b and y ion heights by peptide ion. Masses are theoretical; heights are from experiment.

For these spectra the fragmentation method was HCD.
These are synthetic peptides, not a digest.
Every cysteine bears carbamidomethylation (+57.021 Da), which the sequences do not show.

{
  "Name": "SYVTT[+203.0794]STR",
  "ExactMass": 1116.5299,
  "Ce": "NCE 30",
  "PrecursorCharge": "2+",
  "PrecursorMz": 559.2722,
  "productMz": [175.119,251.103,276.167,350.171,363.199,451.219,667.326,768.373,867.442],
  "abundance": [8.1,99.0,4.0,13.1,4.0,4.0,21.2,100.0,85.8],
  "label": ["y1","b2","y2","b3","y3","b4","y4","y5","y6"]
}

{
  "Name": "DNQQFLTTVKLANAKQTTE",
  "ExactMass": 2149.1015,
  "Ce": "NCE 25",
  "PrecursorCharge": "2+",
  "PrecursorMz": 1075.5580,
  "productMz": [633.263,900.984,951.508,1002.031,1018.045,1103.605],
  "abundance": [50.0,100.0,100.0,100.0,100.0,50.0],
  "label": ["b5","b16++","b17++","b18++","y18++","y10"]
}

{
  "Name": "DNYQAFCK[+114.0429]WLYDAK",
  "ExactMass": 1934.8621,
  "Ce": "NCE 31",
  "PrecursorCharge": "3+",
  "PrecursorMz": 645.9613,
  "productMz": [147.113,218.150,230.077,333.177,393.140,496.240,519.274,521.199,592.236,599.290,609.324,672.824,708.342,772.372,795.404,853.903,899.335,1037.542,1197.572,1344.641,1415.678],
  "abundance": [30.0,80.0,100.0,43.0,30.0,87.0,20.0,7.0,13.0,37.0,78.0,36.0,35.0,6.0,93.0,27.0,3.0,20.0,15.0,9.0,12.0],
  "label": ["y1","y2","b2","y3","b3","y4","y7++","b4","b5","y8++","y5","y9++","y10++","y11++","y6","y12++","b7","y7","y8","y9","y10"]
}

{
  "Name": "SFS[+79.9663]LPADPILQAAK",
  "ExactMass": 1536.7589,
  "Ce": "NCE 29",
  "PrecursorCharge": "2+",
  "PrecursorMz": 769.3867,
  "productMz": [147.113,218.150,235.108,289.187,402.106,512.295,530.330,568.837,740.466,855.493,926.531,1023.583,1136.667],
  "abundance": [3.0,1.0,11.0,3.0,7.0,27.0,5.0,2.0,25.0,8.0,6.0,100.0,3.0],
  "label": ["y1","y2","b2","y3","b3","y10++","y5","y11++","y7","y8","y9","y10","y11"]
}

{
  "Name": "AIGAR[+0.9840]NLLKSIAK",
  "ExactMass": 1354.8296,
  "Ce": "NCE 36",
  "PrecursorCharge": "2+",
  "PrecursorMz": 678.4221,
  "productMz": [147.113,185.128,218.150,242.150,313.187,331.234,418.266,443.790,470.272,522.332,546.361,557.851,586.362,642.904,659.445,697.399,772.529,810.483,886.572,938.578,1025.610,1043.657,1114.694,1138.694,1171.716],
  "abundance": [54.0,61.0,81.0,96.0,27.0,12.0,60.0,13.0,7.0,6.0,56.0,2.0,21.0,2.0,58.0,4.0,32.0,5.0,100.0,4.0,9.0,9.0,2.0,5.0,23.0],
  "label": ["y1","b2","y2","b3","b4","y3","y4","y8++","b5","y9++","y5","y10++","y11++","y12++","y6","b7","y7","b8","y8","b9","b10","y9","y10","b11","y11"]
}

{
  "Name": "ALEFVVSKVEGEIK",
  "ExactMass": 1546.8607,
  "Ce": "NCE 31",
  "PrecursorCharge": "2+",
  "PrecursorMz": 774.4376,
  "productMz": [147.113,185.128,260.197,314.171,445.253,446.261,461.239,494.787,544.322,560.308,575.304,617.856,659.376,674.372,682.377,738.919,746.408,802.467,889.499,973.572,988.567,1087.636,1102.614,1234.704,1288.678,1363.747,1401.762],
  "abundance": [37.9,75.9,34.5,62.1,3.4,24.1,41.4,3.4,6.9,37.9,17.2,37.9,10.3,24.1,55.2,10.3,10.3,24.1,75.9,10.3,100.0,44.8,10.3,34.5,13.8,20.7,6.9],
  "label": ["y1","b2","y2","b3","y8++","y4","b4","y9++","y10++","b5","y5","y11++","b6","y6","y12++","y13++","b7","y7","y8","b9","y9","y10","b10","y11","b12","y12","b13"]
}

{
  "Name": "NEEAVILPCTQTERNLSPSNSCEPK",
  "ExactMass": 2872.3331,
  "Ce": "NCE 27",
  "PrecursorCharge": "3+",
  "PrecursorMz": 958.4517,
  "productMz": [244.093,244.166,373.135,444.173,543.241,620.271,656.325,769.409,918.399,924.431,1004.447,1005.431,1052.973,1109.515,1166.057,1215.591,1251.110,1315.631],
  "abundance": [22.0,8.0,20.0,35.0,25.0,1.0,15.0,5.0,7.0,2.0,1.0,4.0,100.0,55.0,58.0,21.0,15.0,9.0],
  "label": ["b2","y2","b3","b4","b5","y5","b6","b7","y8","y16++","y17++","y9","y18++","y19++","y20++","y21++","y22++","y23++"]
}

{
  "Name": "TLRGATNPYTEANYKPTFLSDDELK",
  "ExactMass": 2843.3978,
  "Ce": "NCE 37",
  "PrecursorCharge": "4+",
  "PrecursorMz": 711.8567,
  "productMz": [147.113,215.139,260.197,357.698,389.239,406.225,499.299,504.266,538.280,582.793,593.300,600.346,619.293,646.840,706.325,714.389,819.409,820.912,885.433,935.957,966.478,974.505,1017.489,1067.526,1164.578,1292.673],
  "abundance": [10.0,2.0,11.0,4.0,3.0,8.0,5.0,8.0,2.0,3.0,2.0,10.0,5.0,3.0,14.0,100.0,8.0,3.0,2.0,5.0,6.0,3.0,1.0,5.0,36.0,5.0],
  "label": ["y1","b2","y2","b7++","y3","b8++","b5","y4","b10++","y10++","b16+++","b6","y5","y11++","y6","b7","y7","y14++","y15++","y16++","y8","b9","y17++","y9","y10","y11"]
}

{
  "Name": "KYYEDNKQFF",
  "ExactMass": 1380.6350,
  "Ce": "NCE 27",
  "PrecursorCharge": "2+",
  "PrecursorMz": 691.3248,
  "productMz": [166.086,292.166,313.155,441.213,455.229,471.222,535.251,569.308,584.271,608.785,627.277,699.298,798.378,813.341,927.421,941.436,1069.495,1090.484,1216.563,1253.547],
  "abundance": [34.8,30.4,100.0,11.6,17.4,5.8,46.4,10.1,14.5,84.1,1.4,33.3,17.4,27.5,26.1,94.2,58.0,69.6,4.3,43.5],
  "label": ["y1","b2","y2","y3","b3","b7++","b8++","y4","b4","b9++","y9++","b5","y6","b6","y7","b7","b8","y8","b9","y9"]
}